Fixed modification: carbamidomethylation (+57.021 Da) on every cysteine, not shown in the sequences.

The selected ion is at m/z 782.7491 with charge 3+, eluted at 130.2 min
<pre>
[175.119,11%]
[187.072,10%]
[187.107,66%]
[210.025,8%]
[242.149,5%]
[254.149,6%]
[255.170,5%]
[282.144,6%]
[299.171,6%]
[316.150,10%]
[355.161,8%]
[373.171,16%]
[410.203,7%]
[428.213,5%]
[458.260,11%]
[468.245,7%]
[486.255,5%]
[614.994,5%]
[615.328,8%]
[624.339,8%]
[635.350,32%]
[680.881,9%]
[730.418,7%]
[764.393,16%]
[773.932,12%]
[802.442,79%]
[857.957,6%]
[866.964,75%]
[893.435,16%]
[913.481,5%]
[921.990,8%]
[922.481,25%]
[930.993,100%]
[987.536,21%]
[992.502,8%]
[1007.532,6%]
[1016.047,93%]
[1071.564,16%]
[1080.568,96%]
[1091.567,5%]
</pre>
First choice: SVEGLQEGSVLRVVEEPYTVR
Assignment confidence: 99%
Modified residues: none; Chemical formula: C102H168N28O35; Error: +1.2 ppm; Cleavages seen: 16 of 20; Neutral mass: 2345.225 Da
Annotated peaks: 930.993: y16(2+), 1080.568: y19(2+), 1016.047: y18(2+), 802.442: y14(2+), 866.964: y15(2+), 187.107: b2, 635.350: y5, 922.481: y16-NH3(2+), 987.536: y17(2+), 893.435: y7, 373.171: b4, 764.393: y6, 1071.564: y19-H2O(2+), 773.932: y13(2+), 458.260: a5, 175.119: y1, 316.150: b3, 187.072: EG internal, 680.881: y11(2+), 615.328: y10-H2O(2+), 992.502: y8, 355.161: b4-H2O, 624.339: y10(2+), 921.990: y16-H2O(2+), 468.245: b5-H2O, 730.418: y12(2+), 857.957: y15-H2O(2+), 299.171: GLQ internal, 1007.532: y18-NH3(2+), 486.255: b5, 1091.567: y9, 428.213: EGLQ internal, 242.149: LQ internal

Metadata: Species listed for the study: Homo sapiens and Mus musculus. Proteins were cut into peptides with trypsin. Note that the instrument was Q Exactive.